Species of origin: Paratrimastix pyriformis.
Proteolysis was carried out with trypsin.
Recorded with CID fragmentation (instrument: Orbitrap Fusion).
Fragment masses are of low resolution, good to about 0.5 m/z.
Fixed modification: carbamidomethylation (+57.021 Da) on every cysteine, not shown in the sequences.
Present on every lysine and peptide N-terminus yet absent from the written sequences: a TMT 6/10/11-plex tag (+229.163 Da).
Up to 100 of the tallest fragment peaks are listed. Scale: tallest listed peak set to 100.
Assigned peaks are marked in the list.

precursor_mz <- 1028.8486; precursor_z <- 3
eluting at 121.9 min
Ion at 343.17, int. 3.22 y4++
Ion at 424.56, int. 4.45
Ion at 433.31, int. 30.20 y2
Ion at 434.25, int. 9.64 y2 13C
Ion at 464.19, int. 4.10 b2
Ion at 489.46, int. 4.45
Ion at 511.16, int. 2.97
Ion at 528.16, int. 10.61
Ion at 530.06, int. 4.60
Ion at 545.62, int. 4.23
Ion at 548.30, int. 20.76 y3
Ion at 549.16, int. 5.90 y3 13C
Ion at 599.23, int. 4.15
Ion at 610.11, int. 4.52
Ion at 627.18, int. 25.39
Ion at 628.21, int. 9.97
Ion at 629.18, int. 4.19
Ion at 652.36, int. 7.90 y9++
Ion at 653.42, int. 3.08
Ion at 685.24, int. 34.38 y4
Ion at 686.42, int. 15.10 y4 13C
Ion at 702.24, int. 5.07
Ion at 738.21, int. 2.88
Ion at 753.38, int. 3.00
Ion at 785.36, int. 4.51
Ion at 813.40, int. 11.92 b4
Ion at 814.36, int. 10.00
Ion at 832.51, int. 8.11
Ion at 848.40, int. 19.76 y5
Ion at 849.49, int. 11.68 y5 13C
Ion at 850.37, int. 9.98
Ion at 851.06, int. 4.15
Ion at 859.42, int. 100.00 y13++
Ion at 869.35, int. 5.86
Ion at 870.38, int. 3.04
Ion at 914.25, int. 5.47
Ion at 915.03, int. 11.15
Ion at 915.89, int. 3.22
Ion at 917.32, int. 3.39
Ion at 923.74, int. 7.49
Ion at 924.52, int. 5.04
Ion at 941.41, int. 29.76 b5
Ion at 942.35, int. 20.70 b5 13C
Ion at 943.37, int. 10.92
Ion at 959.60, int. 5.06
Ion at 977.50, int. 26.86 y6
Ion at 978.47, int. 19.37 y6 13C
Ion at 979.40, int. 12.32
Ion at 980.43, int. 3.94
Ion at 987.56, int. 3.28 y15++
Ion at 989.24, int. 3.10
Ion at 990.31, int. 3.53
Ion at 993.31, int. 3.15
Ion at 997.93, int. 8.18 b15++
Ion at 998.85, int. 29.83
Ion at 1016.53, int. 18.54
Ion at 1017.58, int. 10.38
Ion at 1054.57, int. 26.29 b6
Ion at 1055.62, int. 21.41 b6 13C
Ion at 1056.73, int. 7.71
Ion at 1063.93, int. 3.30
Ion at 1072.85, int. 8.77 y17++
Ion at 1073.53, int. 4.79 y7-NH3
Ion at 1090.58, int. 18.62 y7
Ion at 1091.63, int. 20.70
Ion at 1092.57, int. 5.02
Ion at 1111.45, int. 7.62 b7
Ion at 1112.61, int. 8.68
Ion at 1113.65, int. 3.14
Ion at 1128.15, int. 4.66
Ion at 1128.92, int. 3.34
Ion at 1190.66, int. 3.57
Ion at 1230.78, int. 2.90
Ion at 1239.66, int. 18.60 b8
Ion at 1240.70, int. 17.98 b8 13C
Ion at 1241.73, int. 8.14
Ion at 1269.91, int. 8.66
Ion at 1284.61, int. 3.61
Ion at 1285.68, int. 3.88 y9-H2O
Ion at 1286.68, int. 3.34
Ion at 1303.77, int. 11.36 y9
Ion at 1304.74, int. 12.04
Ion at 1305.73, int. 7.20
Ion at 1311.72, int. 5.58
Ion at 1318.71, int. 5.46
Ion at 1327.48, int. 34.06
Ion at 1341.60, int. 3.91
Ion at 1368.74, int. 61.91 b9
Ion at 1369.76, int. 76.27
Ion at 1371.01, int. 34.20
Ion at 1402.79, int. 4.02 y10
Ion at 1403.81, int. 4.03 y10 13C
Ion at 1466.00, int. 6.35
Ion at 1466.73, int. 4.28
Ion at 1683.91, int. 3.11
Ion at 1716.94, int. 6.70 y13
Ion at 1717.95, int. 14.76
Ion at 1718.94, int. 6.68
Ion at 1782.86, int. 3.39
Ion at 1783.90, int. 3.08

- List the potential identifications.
  SFYWQLGQEPGCVNVIEYHDGK
P(correct): 99%

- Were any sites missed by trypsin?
  No missed sites.

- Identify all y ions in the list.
  y2, y3, y4, y5, y6, y7, y9, y10, y13, y15 and y17.

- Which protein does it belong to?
  Histidine phosphatase family protein (PAPYR_4111, A0ABQ8UPT9), residues 196 to 217.

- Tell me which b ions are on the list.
  b2, b4, b5, b6, b7, b8, b9 and b15.